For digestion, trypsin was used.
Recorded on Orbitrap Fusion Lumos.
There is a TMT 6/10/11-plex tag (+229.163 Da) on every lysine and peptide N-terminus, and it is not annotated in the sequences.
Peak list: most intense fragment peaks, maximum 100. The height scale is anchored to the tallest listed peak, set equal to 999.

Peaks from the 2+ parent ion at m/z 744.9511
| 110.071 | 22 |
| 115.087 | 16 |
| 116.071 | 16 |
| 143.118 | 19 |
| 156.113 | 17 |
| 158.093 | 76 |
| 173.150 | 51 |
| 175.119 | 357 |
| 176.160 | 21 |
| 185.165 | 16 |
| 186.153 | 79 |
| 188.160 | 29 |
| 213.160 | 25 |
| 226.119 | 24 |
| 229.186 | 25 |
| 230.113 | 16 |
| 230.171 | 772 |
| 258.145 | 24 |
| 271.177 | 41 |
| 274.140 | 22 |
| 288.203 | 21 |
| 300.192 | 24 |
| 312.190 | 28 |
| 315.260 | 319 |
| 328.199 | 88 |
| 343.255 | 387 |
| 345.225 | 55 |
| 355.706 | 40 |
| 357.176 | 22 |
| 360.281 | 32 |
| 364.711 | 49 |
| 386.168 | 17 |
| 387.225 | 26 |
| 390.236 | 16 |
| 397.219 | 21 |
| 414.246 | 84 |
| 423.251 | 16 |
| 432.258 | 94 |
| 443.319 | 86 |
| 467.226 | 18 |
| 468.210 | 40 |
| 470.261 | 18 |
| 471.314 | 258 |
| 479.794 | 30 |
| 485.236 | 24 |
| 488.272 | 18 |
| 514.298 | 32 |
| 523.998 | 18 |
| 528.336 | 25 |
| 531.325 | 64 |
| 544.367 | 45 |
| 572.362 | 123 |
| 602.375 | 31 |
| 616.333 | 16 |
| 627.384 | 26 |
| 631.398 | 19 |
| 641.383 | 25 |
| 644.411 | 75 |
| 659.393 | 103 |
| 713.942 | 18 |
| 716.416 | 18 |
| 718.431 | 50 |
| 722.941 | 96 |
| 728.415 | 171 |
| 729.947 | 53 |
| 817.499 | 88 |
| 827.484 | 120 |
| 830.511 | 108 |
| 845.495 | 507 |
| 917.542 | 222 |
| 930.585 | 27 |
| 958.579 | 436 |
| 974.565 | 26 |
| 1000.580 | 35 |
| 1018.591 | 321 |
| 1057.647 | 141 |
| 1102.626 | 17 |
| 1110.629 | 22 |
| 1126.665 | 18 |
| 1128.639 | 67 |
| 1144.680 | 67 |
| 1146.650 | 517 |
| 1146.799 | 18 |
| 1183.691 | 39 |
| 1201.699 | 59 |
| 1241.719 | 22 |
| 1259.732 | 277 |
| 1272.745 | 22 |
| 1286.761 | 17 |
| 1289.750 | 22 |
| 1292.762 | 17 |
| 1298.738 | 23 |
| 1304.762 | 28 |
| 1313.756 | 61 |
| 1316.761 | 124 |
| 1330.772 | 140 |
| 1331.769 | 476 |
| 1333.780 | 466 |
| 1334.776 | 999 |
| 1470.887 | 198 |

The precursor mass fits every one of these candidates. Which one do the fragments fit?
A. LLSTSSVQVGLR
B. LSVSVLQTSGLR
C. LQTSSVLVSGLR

LQTSSVLVSGLR, listed as C.

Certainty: 99%
Marked peaks: 158.093: y1-NH3, 175.119: y1, 185.165: internal VL-CO, 213.160: internal VL, 230.113: internal QT, 230.171: whole tag, 258.145: internal SGL, 271.177: y2-NH3, 274.140: internal SSV, 288.203: y2, 300.192: internal SVL, 315.260: a1, 328.199: y3-NH3, 343.255: b1, 345.225: y3, 387.225: internal SSVL, 414.246: y4-H2O, 432.258: y4, 443.319: a2, 471.314: b2, 514.298: y5-NH3, 531.325: y5, 544.367: a3, 572.362: b3, 627.384: y6-NH3, 631.398: a4, 641.383: b4-H2O, 644.411: y6, 659.393: b4, 728.415: b5-H2O, 817.499: a6, 827.484: b6-H2O, 830.511: y8, 845.495: b6, 917.542: y9, 930.585: a7, 958.579: b7, 1000.580: y10-H2O, 1018.591: y10, 1057.647: b8, 1126.665: b9-H2O, 1128.639: y11-H2O, 1144.680: b9, 1146.650: y11, 1183.691: b10-H2O, 1201.699: b10